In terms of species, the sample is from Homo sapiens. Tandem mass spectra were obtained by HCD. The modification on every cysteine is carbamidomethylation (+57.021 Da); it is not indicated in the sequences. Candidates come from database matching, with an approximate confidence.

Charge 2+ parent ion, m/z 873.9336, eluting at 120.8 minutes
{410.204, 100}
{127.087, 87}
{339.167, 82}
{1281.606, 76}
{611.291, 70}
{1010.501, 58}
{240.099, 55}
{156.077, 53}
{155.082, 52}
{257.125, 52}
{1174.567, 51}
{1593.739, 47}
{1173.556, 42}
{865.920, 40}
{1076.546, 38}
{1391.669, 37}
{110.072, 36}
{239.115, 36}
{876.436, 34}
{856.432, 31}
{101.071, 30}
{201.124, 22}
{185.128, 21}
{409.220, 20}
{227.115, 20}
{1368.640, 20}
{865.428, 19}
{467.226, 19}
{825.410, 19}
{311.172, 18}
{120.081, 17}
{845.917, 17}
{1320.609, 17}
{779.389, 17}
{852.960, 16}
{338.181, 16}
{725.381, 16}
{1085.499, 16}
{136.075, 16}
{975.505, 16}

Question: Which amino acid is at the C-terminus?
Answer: Residue: histidine (H).

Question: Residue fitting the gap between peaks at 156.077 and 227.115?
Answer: Gap 71.038: alanine (A), residue mass 71.037.

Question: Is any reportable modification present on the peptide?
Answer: None.

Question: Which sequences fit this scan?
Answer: QQVAFYGQTLGQAQAH 99%

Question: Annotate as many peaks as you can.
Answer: 410.204: b4-17; 339.167: b3-17; 611.291: y6; 1010.501: y10; 240.099: b2-17; 156.077: y1; 257.125: b2; 1174.567: y11 iso1; 1173.556: y11; 1391.669: y13; 110.072: imm H; 239.115: b2-18; 101.071: a1; 409.220: b4-18; 227.115: y2; 865.428: prec-17^2; 825.410: y8; 120.081: imm F; 338.181: b3-18; 136.075: imm Y

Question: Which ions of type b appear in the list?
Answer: b2.

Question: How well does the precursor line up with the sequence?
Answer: Calc. m/z 873.9315, error +2.4 ppm.

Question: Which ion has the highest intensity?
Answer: The peak at m/z 410.204 is assigned to b4-17, which represents the first 4 residues (QQVA), charge 1+ after loss of ammonia.

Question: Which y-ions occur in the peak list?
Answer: y1, y2, y6, y8, y10, y11 and y13.